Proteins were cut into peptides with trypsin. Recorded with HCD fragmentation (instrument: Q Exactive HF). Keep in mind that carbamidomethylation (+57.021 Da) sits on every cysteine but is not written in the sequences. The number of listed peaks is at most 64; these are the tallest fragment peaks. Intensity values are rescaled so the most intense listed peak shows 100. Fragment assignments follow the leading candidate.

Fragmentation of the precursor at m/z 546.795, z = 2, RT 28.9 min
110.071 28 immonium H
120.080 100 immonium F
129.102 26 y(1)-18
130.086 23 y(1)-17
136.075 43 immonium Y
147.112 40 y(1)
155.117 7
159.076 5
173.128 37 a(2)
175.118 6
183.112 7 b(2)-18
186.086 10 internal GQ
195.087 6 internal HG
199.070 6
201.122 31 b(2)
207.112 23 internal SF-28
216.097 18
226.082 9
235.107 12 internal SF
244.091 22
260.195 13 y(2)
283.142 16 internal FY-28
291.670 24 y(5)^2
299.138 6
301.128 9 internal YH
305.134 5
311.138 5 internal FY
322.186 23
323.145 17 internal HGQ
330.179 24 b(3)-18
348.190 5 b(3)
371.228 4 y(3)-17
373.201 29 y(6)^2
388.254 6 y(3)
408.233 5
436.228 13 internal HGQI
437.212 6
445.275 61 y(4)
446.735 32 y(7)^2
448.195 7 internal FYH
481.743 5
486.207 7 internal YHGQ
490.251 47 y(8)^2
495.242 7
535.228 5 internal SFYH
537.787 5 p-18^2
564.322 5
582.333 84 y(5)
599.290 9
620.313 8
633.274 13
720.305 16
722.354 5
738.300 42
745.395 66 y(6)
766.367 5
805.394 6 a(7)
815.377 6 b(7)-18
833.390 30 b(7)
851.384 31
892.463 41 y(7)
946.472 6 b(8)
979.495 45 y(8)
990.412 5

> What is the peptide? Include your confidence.
- LSFYHGQIK	high, 99%

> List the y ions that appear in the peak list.
y1, y2, y3, y4, y5, y6, y7 and y8.